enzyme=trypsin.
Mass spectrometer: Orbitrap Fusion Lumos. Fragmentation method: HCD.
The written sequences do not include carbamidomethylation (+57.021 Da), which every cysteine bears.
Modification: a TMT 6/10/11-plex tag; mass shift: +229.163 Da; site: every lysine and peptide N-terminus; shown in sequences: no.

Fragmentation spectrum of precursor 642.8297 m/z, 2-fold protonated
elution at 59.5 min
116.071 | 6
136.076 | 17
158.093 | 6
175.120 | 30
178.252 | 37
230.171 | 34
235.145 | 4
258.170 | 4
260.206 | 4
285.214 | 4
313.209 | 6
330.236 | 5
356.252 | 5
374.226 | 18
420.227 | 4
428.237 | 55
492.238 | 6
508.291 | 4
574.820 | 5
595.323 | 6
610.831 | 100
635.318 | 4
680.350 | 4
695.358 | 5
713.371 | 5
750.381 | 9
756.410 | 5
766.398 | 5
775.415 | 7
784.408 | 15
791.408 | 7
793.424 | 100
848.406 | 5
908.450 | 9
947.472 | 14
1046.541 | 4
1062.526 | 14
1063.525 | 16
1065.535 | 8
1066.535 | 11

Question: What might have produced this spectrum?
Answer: M[+15.9949]DPTSAYVR
Match confidence: almost certain

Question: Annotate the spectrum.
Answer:
* 175.120 = y1 +R
* 508.291 = y4 +AYV
* 595.323 = y5 +S
* 793.424 = y7 +PT
* 908.450 = y8 +D
* 492.238 = b2 +M[+15.9949]D
* 848.406 = b6
* 158.093 = y1-NH3
* 420.227 = y3-NH3
* 775.415 = y7-H2O
* 428.237 = b2-CH4SO
* 713.371 = b5-CH4SO
* 784.408 = b6-CH4SO
* 947.472 = b7-CH4SO
* 1046.541 = b8-CH4SO
* 610.831 = precursor-CH4SO++
* 136.076 = imm. Y
* 230.171 = intact tag

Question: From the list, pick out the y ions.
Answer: y1, y4, y5, y7 and y8.